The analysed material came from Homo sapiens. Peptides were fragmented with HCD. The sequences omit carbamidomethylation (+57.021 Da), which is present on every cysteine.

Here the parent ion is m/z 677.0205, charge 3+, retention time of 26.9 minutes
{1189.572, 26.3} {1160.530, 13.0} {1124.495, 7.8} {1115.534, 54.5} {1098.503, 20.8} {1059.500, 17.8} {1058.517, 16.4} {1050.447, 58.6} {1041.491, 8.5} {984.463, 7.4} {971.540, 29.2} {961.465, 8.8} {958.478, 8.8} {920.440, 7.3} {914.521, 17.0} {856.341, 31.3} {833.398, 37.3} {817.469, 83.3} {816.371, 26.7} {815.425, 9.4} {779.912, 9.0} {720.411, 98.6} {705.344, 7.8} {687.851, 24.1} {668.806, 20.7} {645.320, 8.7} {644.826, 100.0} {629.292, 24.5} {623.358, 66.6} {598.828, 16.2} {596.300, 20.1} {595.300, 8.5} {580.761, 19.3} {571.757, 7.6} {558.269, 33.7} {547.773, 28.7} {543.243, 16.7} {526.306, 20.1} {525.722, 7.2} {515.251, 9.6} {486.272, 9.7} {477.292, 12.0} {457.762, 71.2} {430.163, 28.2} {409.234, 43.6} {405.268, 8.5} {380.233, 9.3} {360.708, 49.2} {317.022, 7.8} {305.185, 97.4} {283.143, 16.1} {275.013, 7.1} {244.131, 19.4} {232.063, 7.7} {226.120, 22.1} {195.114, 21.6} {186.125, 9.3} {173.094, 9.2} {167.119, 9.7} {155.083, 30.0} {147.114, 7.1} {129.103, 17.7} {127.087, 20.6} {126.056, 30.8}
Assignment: NGGQPPPGQPKGPPPPPGQPK, probability 90%
Elemental formula: C91H141N27O26
Theoretical neutral mass: 2028.0541 Da
Precursor mass error: -7.1 ppm
Matched intensity: 38%
Bond coverage: 9 of 20
Measured neutral mass: 2028.040 Da
Stretches of unproven order: N1-G8, P10-K11, P17-P20
Annotated peaks:
{1189.572, 26.3}[?] {1160.530, 13.0}[?] {1124.495, 7.8}[?] {1115.534, 54.5}[?] {1098.503, 20.8}[?] {1059.500, 17.8}[?] {1058.517, 16.4}[?] {1050.447, 58.6}[?] {1041.491, 8.5}[?] {984.463, 7.4}[?] {971.540, 29.2}[y10] {961.465, 8.8}[?] {958.478, 8.8}[?] {920.440, 7.3}[?] {914.521, 17.0}[y9] {856.341, 31.3}[?] {833.398, 37.3}[b9] {817.469, 83.3}[y8] {816.371, 26.7}[b9-NH3] {815.425, 9.4}[?] {779.912, 9.0}[?] {720.411, 98.6}[y7] {705.344, 7.8}[b8] {687.851, 24.1}[?] {668.806, 20.7}[?] {645.320, 8.7}[?] {644.826, 100.0}[?] {629.292, 24.5}[?] {623.358, 66.6}[y6] {598.828, 16.2}[?] {596.300, 20.1}[?] {595.300, 8.5}[?] {580.761, 19.3}[?] {571.757, 7.6}[?] {558.269, 33.7}[?] {547.773, 28.7}[?] {543.243, 16.7}[?] {526.306, 20.1}[y5] {525.722, 7.2}[?] {515.251, 9.6}[?] {486.272, 9.7}[y10²⁺] {477.292, 12.0}[?] {457.762, 71.2}[y9²⁺] {430.163, 28.2}[?] {409.234, 43.6}[y8²⁺] {405.268, 8.5}[?] {380.233, 9.3}[int. PKGP] {360.708, 49.2}[y7²⁺] {317.022, 7.8}[?] {305.185, 97.4}[?] {283.143, 16.1}[int. GQP] {275.013, 7.1}[?] {244.131, 19.4}[?] {232.063, 7.7}[?] {226.120, 22.1}[?] {195.114, 21.6}[?] {186.125, 9.3}[?] {173.094, 9.2}[?] {167.119, 9.7}[?] {155.083, 30.0}[?] {147.114, 7.1}[y1] {129.103, 17.7}[y1-H2O] {127.087, 20.6}[?] {126.056, 30.8}[?]